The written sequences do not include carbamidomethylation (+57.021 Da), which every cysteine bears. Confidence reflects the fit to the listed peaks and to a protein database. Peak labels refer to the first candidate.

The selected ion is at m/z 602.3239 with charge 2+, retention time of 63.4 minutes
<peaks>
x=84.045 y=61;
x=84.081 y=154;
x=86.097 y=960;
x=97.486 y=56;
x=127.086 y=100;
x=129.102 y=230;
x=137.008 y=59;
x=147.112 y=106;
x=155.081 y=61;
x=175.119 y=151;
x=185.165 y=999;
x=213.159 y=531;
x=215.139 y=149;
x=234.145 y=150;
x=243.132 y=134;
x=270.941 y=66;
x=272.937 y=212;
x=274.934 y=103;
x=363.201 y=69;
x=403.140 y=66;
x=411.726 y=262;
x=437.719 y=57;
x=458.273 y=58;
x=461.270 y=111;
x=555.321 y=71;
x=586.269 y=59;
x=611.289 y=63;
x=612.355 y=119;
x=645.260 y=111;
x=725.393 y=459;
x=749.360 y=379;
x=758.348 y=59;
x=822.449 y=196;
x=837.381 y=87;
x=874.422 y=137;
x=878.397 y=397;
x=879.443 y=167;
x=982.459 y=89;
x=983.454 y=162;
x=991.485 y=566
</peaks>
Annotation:
185.165: a2
86.097: Imm-L/I
991.485: y8
213.159: b2
878.397: y7
749.360: y6
129.102: y1-H2O
84.081: Imm-K-NH3
234.145: y2
215.139: LE-CO internal
243.132: LE internal
461.270: y4
147.112: y1
403.140: CQN internal
84.045: Imm-E-H2O
Ranking:
1. LVLECQNISK (confident, 99%)
Mods: only the fixed ones; Intensity explained: 62%; Backbone bonds with an ion: 6 of 9

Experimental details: Species in the dataset: Macaca mulatta and Rattus norvegicus. Sample conditions: material: dorsolateral prefrontal cortex; time: 7 years of age; age group: young; extract: heat-stable fraction, total lysate (unenriched). Proteins were cut into peptides with trypsin. The mass spectrometer was Q Exactive.